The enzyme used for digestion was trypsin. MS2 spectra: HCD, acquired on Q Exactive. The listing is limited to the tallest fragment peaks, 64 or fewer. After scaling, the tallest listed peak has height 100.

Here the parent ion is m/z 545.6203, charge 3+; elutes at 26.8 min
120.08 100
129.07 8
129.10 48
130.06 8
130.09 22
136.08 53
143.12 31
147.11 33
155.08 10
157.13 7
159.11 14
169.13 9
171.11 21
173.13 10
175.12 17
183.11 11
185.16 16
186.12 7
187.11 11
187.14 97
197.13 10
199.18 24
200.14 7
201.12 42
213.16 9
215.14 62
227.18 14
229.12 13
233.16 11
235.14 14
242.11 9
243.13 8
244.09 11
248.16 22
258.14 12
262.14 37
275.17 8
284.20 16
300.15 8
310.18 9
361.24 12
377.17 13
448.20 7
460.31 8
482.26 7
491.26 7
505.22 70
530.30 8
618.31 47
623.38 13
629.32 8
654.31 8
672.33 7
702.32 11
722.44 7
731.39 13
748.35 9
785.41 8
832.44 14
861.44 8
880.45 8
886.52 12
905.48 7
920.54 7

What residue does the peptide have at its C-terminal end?
The residue is lysine (K).

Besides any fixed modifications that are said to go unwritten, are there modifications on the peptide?
No, nothing to report.

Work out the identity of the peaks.
y1 (147.11), y2 (262.14), y3 (377.17), y4 (448.20), y5 (505.22), y6 (618.31), y7 (731.39), y8 (832.44), b2 (215.14), y1-18 (129.10), y1-17 (130.09), b2-18 (197.13), b8-18 (785.41), a2 (187.14), internal GAD (244.09), internal LLG (284.20)

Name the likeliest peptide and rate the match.
TLITTDGTTLLGADDK
Estimated confidence: firm